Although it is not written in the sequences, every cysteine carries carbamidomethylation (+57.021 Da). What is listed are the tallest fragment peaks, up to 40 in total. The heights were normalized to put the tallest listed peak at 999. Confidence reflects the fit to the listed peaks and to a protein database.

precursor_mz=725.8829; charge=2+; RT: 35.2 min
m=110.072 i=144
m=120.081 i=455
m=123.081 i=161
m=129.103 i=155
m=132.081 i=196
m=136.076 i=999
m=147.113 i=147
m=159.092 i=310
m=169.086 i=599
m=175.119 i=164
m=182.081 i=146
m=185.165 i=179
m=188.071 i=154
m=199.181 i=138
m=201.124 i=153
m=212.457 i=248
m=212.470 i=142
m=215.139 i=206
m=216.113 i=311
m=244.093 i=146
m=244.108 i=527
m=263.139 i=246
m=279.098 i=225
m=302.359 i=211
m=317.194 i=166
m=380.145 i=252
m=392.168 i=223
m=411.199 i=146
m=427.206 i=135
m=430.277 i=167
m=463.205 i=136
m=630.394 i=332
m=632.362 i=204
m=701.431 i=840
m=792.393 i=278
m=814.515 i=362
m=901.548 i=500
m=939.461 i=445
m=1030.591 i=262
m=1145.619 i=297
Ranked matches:
#1 AAYDQ[Deamidated]SIATVIAAR 0.99
Modified residues: deamidation on Q5; Molecular formula: C63H103N17O22; Calculated mass: 1449.7464 Da; Share of listed intensity explained: 37%; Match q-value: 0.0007; Neutral mass: 1449.751 Da; Residues whose order the peaks leave open: A1-Y3, T9-V10
Fragment ions: 136.076 = imm(Y), 701.431 = y7, 901.548 = y9, 814.515 = y8, 630.394 = y6, 1145.619 = y11, 1030.591 = y10, 430.277 = y4, 317.194 = y3, 175.119 = y1

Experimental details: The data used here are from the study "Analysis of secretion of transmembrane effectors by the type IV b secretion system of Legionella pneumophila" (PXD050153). Sample source (organism): Legionella pneumophila. The enzyme used for digestion was trypsin. Instrument: Q Exactive (fragmentation by HCD).